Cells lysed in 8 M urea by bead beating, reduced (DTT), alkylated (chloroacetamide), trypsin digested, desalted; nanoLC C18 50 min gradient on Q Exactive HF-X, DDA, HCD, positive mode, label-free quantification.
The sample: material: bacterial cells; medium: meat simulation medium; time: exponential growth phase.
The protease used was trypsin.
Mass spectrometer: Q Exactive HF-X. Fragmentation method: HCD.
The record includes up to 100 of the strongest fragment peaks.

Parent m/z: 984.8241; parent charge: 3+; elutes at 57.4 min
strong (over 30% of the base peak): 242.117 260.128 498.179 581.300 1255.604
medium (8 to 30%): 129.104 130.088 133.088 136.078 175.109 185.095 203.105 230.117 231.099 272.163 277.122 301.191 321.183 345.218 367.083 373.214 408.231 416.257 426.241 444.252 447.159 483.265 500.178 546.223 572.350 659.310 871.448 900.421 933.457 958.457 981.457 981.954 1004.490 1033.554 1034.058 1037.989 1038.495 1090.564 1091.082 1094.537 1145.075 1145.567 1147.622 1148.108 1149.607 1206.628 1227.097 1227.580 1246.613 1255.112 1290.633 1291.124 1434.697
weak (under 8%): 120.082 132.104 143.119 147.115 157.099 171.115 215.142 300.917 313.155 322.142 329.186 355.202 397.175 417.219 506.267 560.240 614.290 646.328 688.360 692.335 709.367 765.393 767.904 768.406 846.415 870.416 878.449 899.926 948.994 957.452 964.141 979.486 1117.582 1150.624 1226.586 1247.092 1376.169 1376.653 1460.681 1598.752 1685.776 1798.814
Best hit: TTGLAGYTLLYNSYGMELASHQPYSSK
How sure: 0.99
Modifications: none
Formula: C132H198N32O43S
Monoisotopic mass: 2951.4011 Da
Precursor mass error: +16.7 ppm
Explained intensity: 52%
Bonds covered: 20 of 26
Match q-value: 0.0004
From protein: Fructose-1,6-bisphosphatase class 3 (fbp, A0AAW9K4C8)
Species: Carnobacterium maltaromaticum
Measured neutral mass: 2951.450 Da
Stretches of unproven order: N12-Y14, G15-M16, P23-Y24
Peak annotations:
y_1: 147.115
y_3: 321.183
y_5: 581.300
y_6: 709.367
y_7: 846.415
y_8: 933.457
y_9: 1004.490
y_10: 1117.582
y_11: 1246.613
y_13: 1434.697
y_16: 1798.814
y_16(2+): 899.926
y_17(2+): 981.457
y_18(2+): 1037.989
y_19(2+): 1094.537
y_20(2+): 1145.075
y_21(2+): 1226.586
y_22(2+): 1255.112
y_23(2+): 1290.633
b_2: 203.105
b_3: 260.128
b_4: 373.214
b_5: 444.252
b_8: 765.393
y_1-H2O: 129.104
y_1-NH3: 130.088
y_6-NH3: 692.335
b_2-H2O: 185.095
b_3-H2O: 242.117
b_4-H2O: 355.202
b_5-H2O: 426.241
b_6-H2O: 483.265
b_7-H2O: 646.328
a_2: 175.109
a_4: 345.218
a_5: 416.257
int TGL: 272.163
int GYT: 322.142
Y immonium: 136.078
y_16(2+) 13C: 900.421
y_17(2+) 13C: 981.954
y_18(2+) 13C: 1038.495
y_21(2+) 13C: 1227.097
y_22(2+) 13C: 1255.604